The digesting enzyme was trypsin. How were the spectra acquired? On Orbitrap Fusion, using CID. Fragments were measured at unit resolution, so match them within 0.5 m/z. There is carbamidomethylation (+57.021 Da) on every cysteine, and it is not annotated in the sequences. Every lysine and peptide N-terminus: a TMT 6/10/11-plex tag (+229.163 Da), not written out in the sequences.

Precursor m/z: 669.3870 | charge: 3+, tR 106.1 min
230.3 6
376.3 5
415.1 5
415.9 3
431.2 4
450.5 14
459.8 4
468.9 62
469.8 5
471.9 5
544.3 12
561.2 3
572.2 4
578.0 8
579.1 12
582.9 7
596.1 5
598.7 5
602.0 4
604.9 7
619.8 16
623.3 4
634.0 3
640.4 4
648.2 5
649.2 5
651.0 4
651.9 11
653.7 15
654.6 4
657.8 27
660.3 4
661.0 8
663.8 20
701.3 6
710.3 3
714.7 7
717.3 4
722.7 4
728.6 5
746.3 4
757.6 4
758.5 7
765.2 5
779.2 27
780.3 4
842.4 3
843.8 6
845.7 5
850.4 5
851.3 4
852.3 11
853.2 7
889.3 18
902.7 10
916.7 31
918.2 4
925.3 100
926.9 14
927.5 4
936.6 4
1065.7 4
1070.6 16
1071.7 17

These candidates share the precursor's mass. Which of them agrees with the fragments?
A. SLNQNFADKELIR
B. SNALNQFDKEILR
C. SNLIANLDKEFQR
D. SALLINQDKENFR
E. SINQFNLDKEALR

The answer is SNLIANLDKEFQR, option C. The b and y ion matches total 3 for A, 3 for B, 16 for C, 4 for D and 3 for E.

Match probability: 99%
Ions assigned: 431.2: b2 | 450.5: y3 or y9³⁺ | 468.9: y5²⁺ | 544.3: b3 | 561.2: y4-H2O | 579.1: y4 | 582.9: y7²⁺ | 663.8: precursor-H2O³⁺ | 728.6: b5 | 779.2: b10²⁺ | 842.4: b6 | 845.7: y12²⁺ | 852.3: b11²⁺ | 916.7: b12²⁺ | 936.6: y5 | 1070.6: b8